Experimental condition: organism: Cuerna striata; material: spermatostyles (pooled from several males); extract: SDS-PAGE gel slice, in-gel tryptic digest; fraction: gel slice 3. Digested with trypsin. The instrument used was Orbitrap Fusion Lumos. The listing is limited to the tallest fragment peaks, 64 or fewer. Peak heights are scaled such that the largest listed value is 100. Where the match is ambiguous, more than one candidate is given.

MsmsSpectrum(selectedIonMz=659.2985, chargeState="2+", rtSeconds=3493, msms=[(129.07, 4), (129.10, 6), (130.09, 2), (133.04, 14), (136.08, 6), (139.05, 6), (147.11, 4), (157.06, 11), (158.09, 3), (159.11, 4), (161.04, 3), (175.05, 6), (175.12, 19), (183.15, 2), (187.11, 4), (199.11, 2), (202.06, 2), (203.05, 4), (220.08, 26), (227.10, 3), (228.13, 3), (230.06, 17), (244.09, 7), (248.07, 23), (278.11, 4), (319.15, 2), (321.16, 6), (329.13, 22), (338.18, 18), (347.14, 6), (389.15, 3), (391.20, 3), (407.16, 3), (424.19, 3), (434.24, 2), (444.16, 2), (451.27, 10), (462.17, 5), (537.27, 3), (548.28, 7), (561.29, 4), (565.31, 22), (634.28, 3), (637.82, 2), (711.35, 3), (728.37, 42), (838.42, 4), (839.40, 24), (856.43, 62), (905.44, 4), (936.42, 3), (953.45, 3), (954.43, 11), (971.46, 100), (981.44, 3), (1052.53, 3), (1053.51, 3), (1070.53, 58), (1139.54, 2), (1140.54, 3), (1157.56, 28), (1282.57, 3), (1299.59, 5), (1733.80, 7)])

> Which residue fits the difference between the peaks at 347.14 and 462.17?
The gap amounts to 115.03; the matching residue is aspartate (D) at residue mass 115.03.

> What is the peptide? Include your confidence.
C(+57.02)SVDQYNLYR
ID confidence: very high, 99%

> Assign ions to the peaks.
971.46 y7; 856.43 y6; 1070.53 y8; 728.37 y5; 1157.56 y9; 220.08 a2; 839.40 y6-17; 248.07 b2; 565.31 y4; 329.13 b3-18; 175.12 y1; 338.18 y2; 230.06 b2-18; 133.04 a1; 954.43 y7-17; 451.27 y3; 244.09 int. DQ; 548.28 y4-17; 347.14 b3; 321.16 y2-17; 136.08 immonium Y; 462.17 b4; 159.11 int. SV-28; 278.11 int. YN; 187.11 int. SV; 158.09 y1-17; 1053.51 y8-17; 953.45 y7-18; 228.13 int. NL; 1140.54 y9-17; 391.20 int. YNL; 407.16 int. DQY; 711.35 y5-17; 1052.53 y8-18; 319.15 a3; 1139.54 y9-18; 434.24 y3-17; 444.16 b4-18

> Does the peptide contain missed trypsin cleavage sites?
No.